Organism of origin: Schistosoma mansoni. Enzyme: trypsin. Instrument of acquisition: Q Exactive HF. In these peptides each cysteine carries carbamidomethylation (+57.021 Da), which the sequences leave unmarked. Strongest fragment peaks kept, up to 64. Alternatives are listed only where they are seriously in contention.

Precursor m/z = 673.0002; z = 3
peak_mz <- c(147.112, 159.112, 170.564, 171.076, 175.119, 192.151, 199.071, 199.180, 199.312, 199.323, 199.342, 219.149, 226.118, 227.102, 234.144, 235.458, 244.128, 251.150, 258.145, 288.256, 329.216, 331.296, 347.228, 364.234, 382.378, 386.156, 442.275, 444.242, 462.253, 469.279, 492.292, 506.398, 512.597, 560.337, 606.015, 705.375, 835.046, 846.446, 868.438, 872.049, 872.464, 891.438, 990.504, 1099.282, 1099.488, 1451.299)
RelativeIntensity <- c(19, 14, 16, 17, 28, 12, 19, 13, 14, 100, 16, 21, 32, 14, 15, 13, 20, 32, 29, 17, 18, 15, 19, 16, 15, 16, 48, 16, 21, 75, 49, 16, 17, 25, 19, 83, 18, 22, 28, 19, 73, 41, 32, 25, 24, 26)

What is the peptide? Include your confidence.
{"IHLQPGAESESYGSVDLSK": 0.99}

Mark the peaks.
  147.112 y1+
  226.118 int(PGA)
  234.144 y2+
  244.128 int(GSV)
  251.150 b2+
  329.216 y3-H2O+
  347.228 y3+
  364.234 b3+
  444.242 y4-H2O+
  462.253 y4+
  492.292 b4+
  705.375 y7+
  846.446 b8+
  868.438 y8+